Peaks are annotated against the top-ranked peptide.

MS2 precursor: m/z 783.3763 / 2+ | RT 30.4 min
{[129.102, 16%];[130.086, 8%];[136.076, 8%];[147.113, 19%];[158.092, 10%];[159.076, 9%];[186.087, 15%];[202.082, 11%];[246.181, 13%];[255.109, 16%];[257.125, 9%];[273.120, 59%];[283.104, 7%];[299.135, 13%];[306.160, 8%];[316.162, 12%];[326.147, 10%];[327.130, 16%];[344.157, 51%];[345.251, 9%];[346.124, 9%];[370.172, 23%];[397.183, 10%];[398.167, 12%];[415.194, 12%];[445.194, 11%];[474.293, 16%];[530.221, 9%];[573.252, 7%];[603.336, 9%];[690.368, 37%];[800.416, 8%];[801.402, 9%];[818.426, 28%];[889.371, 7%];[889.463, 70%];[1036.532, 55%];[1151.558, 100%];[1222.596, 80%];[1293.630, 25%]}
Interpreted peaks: 129.10: y1-H2O | 130.09: y1-NH3 | 147.11: y1 | 158.09: internal NA-CO | 159.08: b2 | 186.09: internal NA | 202.08: internal SN | 246.18: y2 | 255.11: b3-H2O | 257.13: internal NAA | 273.12: b3 | 316.16: a4 | 326.15: b4-H2O | 327.13: b4-NH3 | 344.16: b4 | 345.25: y3 | 346.12: internal SEE | 397.18: b5-H2O | 398.17: b5-NH3 | 415.19: b5 | 445.19: internal SEEV | 474.29: y4 | 530.22: b6 | 603.34: y5 | 690.37: y6 | 800.42: y7-H2O | 801.40: y7-NH3 | 818.43: y7 | 889.46: y8 | 1036.53: y9 | 1151.56: y10 | 1222.60: y11 | 1293.63: y12
Proposed sequence: ASNAADFAQSEEVVK [99%]
Formula: C66H104N18O26 | Share of listed intensity explained: 92% | Backbone bonds with an ion: 13 of 14 | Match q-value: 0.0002 | Cleavage: one end was not made by the enzyme | Order not shown by the fragments: A1-S2

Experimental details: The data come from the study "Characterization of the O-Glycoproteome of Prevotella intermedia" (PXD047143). The sample analysed here came from Prevotella intermedia ATCC 25611 = DSM 20706. Sample conditions: strain: ATCC 25611. Peptides were produced with trypsin as the protease. Run on Orbitrap Fusion Lumos.